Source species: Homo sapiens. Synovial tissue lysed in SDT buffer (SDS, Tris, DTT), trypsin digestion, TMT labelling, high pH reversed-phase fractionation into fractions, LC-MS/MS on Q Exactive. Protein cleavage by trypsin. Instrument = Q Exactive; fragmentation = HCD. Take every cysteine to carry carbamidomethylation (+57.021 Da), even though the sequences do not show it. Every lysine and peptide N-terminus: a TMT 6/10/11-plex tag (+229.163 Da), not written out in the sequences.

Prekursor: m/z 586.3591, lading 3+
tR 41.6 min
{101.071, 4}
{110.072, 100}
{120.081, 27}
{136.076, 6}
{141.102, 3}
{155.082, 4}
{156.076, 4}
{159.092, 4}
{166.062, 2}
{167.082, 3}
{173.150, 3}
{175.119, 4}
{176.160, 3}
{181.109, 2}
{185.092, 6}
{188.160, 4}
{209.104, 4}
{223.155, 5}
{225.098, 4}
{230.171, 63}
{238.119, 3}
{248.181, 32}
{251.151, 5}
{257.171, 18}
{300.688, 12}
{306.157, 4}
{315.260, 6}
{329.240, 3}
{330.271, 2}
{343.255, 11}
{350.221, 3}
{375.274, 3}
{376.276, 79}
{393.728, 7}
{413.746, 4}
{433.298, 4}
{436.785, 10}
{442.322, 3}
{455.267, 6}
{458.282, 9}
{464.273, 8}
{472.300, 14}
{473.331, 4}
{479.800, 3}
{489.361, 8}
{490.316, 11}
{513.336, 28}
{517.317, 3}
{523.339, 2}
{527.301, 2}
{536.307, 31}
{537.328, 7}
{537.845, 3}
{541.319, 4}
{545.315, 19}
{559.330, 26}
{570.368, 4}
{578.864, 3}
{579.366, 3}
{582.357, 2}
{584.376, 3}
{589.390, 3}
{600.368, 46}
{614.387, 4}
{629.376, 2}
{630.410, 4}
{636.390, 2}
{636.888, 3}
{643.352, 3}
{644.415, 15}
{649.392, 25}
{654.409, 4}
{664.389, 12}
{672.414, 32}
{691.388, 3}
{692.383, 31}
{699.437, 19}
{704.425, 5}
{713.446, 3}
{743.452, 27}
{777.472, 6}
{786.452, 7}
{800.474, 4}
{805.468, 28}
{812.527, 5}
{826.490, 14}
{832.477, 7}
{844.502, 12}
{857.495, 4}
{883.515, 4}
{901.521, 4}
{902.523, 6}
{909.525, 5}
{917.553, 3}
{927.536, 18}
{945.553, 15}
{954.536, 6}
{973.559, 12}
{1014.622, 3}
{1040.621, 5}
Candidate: LESIATTLVSHK
Match probability: 99%
PTMs: only the fixed ones | Precursor error: +3.1 ppm | Explained intensity: 54% | Bond coverage: 11 of 11 | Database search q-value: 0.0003 | Source protein: Rabankyrin-5 (ANKFY1, Q9P2R3) | Protein positions: 268-279 | Species: Homo sapiens | Neutral mass: 1756.055 Da
Annotation: 110.072 -> imm. H, 225.098 -> int. SH, 230.171 -> tag ion, 257.171 -> y2++, 300.688 -> y3++, 315.260 -> a1+, 343.255 -> b1+, 350.221 -> y4++, 376.276 -> y1+, 472.300 -> b2+, 513.336 -> y2+, 541.319 -> b3-H2O+, 559.330 -> b3+, 582.357 -> y3-H2O+, 600.368 -> y3+, 644.415 -> a4+, 654.409 -> b4-H2O+, 672.414 -> b4+, 699.437 -> y4+, 743.452 -> b5+, 812.527 -> y5+, 826.490 -> b6-H2O+, 844.502 -> b6+, 917.553 -> a7+, 927.536 -> b7-H2O+, 945.553 -> b7+, 1014.622 -> y7+, 1040.621 -> b8-H2O+